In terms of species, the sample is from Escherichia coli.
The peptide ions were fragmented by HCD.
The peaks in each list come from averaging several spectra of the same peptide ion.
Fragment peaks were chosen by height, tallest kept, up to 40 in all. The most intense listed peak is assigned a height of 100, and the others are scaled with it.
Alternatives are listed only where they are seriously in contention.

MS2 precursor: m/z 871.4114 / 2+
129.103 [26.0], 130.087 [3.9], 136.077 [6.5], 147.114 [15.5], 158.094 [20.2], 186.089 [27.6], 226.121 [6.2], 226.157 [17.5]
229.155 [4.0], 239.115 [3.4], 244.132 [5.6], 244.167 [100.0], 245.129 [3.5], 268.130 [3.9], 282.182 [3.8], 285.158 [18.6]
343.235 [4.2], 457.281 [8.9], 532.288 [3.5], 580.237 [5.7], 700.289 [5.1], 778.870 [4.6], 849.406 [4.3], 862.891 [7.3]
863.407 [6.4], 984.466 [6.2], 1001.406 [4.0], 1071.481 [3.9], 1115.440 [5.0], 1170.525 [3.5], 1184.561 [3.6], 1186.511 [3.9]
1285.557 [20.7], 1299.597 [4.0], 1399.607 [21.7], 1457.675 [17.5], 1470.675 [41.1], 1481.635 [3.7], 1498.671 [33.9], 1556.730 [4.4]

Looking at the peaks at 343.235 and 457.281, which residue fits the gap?
That is a gap of 114.046, so it matches asparagine (N) (residue mass 114.043).

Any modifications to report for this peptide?
Yes. The peptide carries the following: a sodium ion in place of a proton on D11.

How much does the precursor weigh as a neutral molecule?
The value is 1740.808 Da, the product of (m/z − 1.00728) and 2.

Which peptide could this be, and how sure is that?
NAVGTDLYQWDNVPK plus a sodium ion in place of a proton (+21.982 Da), site not determined
Probability: 0.99

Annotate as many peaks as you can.
147.114,y1 +K
244.167,y2 +P
343.235,y3 +V
457.281,y4 +N
1299.597,y10
1457.675,y12 +GT
1556.730,y13 +V
778.870,y13²⁺
186.089,b2 +NA
285.158,b3 +V
1285.557,b11
1399.607,b12 +N
1498.671,b13 +V
129.103,y1-H2O
130.087,y1-NH3
226.157,y2-H2O
268.130,b3-NH3
1481.635,b13-NH3
158.094,a2
1470.675,a13
136.077,imm Y

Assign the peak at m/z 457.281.
m/z 457.281 is labelled y4, which refers to the last 4 residues (NVPK), charge 1+.